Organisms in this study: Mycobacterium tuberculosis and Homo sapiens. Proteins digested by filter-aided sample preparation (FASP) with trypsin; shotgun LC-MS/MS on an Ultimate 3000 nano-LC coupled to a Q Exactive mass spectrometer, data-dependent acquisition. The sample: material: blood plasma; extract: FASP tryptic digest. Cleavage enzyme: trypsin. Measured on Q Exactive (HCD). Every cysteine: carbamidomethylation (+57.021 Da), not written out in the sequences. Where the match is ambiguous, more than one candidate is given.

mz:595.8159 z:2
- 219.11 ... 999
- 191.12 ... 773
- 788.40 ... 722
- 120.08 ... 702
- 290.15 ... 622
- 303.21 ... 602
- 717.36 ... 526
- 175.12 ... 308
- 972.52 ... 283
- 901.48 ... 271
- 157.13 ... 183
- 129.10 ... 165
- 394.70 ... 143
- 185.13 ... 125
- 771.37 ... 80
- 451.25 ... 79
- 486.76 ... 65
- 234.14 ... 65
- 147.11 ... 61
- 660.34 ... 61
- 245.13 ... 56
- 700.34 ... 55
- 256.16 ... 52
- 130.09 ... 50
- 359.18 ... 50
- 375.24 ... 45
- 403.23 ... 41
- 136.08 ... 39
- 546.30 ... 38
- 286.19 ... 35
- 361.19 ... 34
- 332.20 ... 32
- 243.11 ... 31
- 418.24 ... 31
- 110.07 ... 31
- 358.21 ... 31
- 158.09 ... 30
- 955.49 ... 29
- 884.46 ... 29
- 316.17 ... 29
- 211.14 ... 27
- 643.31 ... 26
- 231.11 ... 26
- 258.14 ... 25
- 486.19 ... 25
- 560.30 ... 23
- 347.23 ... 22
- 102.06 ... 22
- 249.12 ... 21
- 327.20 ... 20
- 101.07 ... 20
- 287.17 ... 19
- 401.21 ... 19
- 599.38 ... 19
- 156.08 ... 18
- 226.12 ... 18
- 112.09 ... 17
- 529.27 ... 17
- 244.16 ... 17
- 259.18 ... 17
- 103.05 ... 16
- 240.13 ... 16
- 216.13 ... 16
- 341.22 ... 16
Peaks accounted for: 175.12 [y1 +R] | 303.21 [y2 +K] | 418.24 [y3 +D] | 546.30 [y4 +Q] | 660.34 [y5 +N] | 717.36 [y6 +G] | 359.18 [y6++] | 788.40 [y7 +A] | 394.70 [y7++] | 901.48 [y8 +L] | 451.25 [y8++] | 972.52 [y9 +A] | 486.76 [y9++] | 560.30 [y10++ +F] | 219.11 [b2 +AF] | 290.15 [b3 +A] | 403.23 [b4 +L] | 158.09 [y1-NH3] | 286.19 [y2-NH3] | 401.21 [y3-NH3] | 529.27 [y4-NH3] | 643.31 [y5-NH3] | 700.34 [y6-NH3] | 771.37 [y7-NH3] | 884.46 [y8-NH3] | 955.49 [y9-NH3] | 191.12 [a2] | 375.24 [a4] | 157.13 [internal AL-CO] | 185.13 [internal AL] | 243.11 [internal NQ] | 256.16 [internal ALA] | 332.20 [internal FAL] | 101.07 [Imm-Q] | 112.09 [Imm-R-NH3] | 120.08 [Imm-F]
Best candidate: AFALAGNQDKR, firm, 99%
Chemical formula: C51H83N17O16 | Calculated monoisotopic mass: 1189.6204 Da | Error: -2.6 ppm | Matched intensity: 89% | Bond coverage: 10 of 10 | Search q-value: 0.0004 | Protein match: Alpha-2-macroglobulin (A2M, P01023) | Protein positions: 1153-1163 | Precursor neutral mass: 1189.617 Da | Stretches of unproven order: none